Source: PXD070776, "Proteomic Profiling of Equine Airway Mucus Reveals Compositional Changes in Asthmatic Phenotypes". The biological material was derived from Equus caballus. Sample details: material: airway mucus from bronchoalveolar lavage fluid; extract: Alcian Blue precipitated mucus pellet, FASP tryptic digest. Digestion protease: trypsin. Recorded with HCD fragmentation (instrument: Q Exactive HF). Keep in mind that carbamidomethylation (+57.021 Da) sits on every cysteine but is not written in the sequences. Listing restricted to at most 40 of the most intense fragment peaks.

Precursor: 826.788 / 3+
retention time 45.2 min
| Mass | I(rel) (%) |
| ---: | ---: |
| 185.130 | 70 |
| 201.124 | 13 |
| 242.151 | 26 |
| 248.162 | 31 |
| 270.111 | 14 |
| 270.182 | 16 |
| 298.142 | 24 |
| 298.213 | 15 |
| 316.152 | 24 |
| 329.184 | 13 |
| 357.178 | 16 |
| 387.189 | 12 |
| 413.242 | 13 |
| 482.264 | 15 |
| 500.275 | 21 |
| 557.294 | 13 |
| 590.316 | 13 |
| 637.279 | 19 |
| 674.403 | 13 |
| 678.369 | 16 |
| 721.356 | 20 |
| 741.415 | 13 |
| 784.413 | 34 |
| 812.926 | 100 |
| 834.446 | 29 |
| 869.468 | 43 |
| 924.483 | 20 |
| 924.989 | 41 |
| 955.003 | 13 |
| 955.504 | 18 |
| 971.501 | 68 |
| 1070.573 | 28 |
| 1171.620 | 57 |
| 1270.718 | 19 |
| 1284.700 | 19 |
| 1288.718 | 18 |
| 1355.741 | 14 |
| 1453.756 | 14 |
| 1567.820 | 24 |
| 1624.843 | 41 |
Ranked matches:
* ALLDSLQLGPDALTVHLMNEVTK (confidence 0.99)
PTMs: none | Elemental formula: C109H184N28O35S | From protein: Neutral alpha-glucosidase AB (GANAB, F7C4H8) | Organism: Equus caballus | Measured neutral mass: 2477.342 Da
Fragment assignments: 248.16 y2, 590.32 y5, 721.36 y6, 834.45 y7, 971.50 y8, 1070.57 y9, 1171.62 y10, 1284.70 y11, 1355.74 y12, 678.37 y12++, 1567.82 y14, 784.41 y14++, 1624.84 y15, 812.93 y15++, 869.47 y16++, 185.13 b2, 298.21 b3, 413.24 b4, 500.28 b5, 741.42 b7, 1453.76 y13-NH3, 924.48 y17-H2O++, 924.99 y17-NH3++, 482.26 b5-H2O, 201.12 internal SL, 242.15 internal LQ, 270.11 internal GPD, 298.14 internal LDS-H2O, 316.15 internal LDS, 329.18 internal SLQ